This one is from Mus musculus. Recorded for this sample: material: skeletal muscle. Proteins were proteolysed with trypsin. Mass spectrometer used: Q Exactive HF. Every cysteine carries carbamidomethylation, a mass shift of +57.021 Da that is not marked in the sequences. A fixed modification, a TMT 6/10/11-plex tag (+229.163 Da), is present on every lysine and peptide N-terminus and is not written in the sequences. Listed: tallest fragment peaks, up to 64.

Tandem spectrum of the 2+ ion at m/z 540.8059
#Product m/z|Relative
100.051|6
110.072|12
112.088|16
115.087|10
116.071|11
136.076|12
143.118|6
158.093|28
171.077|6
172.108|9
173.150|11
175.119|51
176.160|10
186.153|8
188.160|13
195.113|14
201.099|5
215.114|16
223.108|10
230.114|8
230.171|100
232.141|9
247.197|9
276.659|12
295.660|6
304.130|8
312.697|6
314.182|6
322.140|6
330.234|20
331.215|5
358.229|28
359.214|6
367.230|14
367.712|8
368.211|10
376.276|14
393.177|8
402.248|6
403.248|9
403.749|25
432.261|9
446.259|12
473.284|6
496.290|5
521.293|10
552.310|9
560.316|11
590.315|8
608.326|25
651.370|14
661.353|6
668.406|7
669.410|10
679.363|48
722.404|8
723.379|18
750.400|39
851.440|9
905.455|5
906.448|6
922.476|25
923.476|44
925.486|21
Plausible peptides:
1) QYSAAVGR 99%
Mods: only the fixed ones
Theoretical neutral mass: 1079.5926 Da
Bonds covered: 7 of 7
Protein's organism: Mus musculus
Order not fixed by the main ion series: none
Peak labels:
175.119 → y1
232.141 → y2
402.248 → y4
473.284 → y5
560.316 → y6
723.379 → y7
358.229 → b1
521.293 → b2
608.326 → b3
679.363 → b4
750.400 → b5
158.093 → y1-NH3
215.114 → y2-NH3
314.182 → y3-NH3
590.315 → b3-H2O
661.353 → b4-H2O
330.234 → a1
651.370 → a4
722.404 → a5
230.114 → SAA internal
304.130 → YSA-H2O internal
322.140 → YSA internal
393.177 → YSAA internal
112.088 → Imm-R-NH3
136.076 → Imm-Y
230.171 → whole tag